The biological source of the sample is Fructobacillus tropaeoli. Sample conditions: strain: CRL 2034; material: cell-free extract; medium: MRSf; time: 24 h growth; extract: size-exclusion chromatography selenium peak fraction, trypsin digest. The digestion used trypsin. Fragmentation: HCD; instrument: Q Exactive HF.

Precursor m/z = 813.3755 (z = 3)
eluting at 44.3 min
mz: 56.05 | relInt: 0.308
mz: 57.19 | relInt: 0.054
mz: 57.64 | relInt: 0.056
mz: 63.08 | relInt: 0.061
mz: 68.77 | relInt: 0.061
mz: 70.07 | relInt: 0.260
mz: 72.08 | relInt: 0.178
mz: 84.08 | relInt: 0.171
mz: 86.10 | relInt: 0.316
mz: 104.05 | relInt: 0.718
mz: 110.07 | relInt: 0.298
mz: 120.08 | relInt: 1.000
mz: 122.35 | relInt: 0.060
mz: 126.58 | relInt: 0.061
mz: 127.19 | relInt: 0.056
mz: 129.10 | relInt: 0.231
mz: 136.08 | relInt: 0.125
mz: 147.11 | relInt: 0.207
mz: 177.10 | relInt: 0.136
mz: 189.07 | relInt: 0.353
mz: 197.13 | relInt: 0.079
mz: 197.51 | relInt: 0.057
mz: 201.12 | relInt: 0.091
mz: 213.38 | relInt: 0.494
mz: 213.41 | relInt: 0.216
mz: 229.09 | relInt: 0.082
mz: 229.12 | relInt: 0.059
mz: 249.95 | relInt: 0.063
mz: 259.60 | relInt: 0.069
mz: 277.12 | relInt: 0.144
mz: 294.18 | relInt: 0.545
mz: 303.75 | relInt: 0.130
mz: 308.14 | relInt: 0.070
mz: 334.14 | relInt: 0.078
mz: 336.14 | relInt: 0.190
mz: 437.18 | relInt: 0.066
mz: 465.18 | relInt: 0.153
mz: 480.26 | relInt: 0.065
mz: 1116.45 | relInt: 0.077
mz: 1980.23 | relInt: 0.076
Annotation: 147.11 [y1 +K] | 294.18 [y2 +F] | 189.07 [b2 +MG] | 336.14 [b3 +F] | 465.18 [b4 +E] | 129.10 [y1-H2O] | 437.18 [a4] | 277.12 [int(FE)] | 334.14 [int(GFE)] | 72.08 [imm(V)] | 84.08 [imm(K-NH3)] | 104.05 [imm(M)] | 110.07 [imm(H)] | 120.08 [imm(F)]
Sequence: MGFEVEAAHHEVAAGQHEVDFK
Estimated confidence: tentative
Observed mass: 2437.105 Da